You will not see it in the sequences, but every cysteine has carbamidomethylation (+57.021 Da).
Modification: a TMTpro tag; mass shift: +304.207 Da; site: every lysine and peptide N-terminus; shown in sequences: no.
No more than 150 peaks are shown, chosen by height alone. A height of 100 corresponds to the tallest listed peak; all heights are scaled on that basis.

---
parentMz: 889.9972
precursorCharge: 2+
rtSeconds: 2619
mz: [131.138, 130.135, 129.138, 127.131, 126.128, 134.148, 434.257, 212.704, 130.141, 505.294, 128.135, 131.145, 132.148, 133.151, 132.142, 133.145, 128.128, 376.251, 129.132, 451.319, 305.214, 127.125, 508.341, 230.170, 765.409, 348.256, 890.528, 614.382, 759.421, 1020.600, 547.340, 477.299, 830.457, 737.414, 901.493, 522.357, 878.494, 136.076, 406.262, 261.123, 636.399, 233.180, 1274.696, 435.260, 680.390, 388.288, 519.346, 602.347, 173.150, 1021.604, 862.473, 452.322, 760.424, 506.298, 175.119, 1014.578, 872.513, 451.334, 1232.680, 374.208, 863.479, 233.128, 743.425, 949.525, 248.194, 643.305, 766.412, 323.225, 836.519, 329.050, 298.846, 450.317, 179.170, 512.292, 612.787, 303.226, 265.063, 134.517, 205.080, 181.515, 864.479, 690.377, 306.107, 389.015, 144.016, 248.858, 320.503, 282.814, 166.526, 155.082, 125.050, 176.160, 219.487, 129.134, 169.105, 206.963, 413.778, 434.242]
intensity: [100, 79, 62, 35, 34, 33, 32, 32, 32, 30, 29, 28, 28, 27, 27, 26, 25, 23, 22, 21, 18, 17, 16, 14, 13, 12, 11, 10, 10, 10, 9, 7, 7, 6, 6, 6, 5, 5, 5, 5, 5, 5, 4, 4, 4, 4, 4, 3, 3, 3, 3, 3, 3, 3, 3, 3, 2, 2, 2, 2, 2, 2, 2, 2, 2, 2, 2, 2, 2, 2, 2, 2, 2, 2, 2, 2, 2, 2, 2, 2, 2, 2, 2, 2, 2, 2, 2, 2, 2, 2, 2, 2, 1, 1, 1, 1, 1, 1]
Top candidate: AEPYIASEYK (confidence 99%)
Mods: only the fixed ones | Molecular formula: C70[13C]14H129N13[15N]4O24 | Calculated monoisotopic mass: 1777.9747 Da | Precursor error: +2.9 ppm | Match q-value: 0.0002 | Species: Rattus norvegicus | Neutral mass: 1777.980 Da | Residues the ladder does not order: none
Fragment assignments:
451.319 → y1
614.382 → y2
743.425 → y3
830.457 → y4
901.493 → y5
1014.578 → y6
1274.696 → y8
376.251 → b1
505.294 → b2
602.347 → b3
765.409 → b4
878.494 → b5
949.525 → b6
348.256 → a1
477.299 → a2
737.414 → a4
374.208 → internal-PYI
136.076 → immonium Y
305.214 → intact tag
126.128 → tag reporter
127.125 → tag reporter
127.131 → tag reporter
128.128 → tag reporter
128.135 → tag reporter
129.132 → tag reporter
129.134 → tag reporter
129.138 → tag reporter
130.135 → tag reporter
130.141 → tag reporter
131.138 → tag reporter
131.145 → tag reporter
132.142 → tag reporter
132.148 → tag reporter
133.145 → tag reporter
133.151 → tag reporter
134.148 → tag reporter
452.322 → y1 13C
506.298 → b2 13C
766.412 → b4 13C

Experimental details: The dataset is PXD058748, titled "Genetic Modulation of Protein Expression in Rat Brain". The origin of the sample is Rattus norvegicus. Experimental condition: material: whole brain. Digestion enzyme: trypsin. Fragmentation: HCD; instrument: Orbitrap Fusion.